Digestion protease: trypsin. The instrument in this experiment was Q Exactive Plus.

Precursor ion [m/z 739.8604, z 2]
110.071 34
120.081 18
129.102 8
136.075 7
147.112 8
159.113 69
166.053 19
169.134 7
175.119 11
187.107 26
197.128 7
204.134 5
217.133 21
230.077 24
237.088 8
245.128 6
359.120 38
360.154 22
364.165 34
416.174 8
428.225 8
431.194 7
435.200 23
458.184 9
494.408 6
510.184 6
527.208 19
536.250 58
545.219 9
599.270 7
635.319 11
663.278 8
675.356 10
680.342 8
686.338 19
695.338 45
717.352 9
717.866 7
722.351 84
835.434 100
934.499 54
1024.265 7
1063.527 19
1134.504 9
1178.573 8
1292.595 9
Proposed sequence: SVNDEVLSVTAC[+57.0215]GK
Confidence: secure
Explained intensity: 64%
Bond coverage: 12 of 13
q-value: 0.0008
Residues the ladder does not order: S1-V2
Interpreted peaks:
129.102,y1-18
147.112,y1
159.113,a2
187.107,b2
204.134,y2
230.077,internal ND
359.120,internal NDE
364.165,y3
416.174,b4
435.200,y4
458.184,internal VNDE
527.208,b5-18
536.250,y5
545.219,b5
635.319,y6
722.351,y7
835.434,y8
934.499,y9
1178.573,y11
1292.595,y12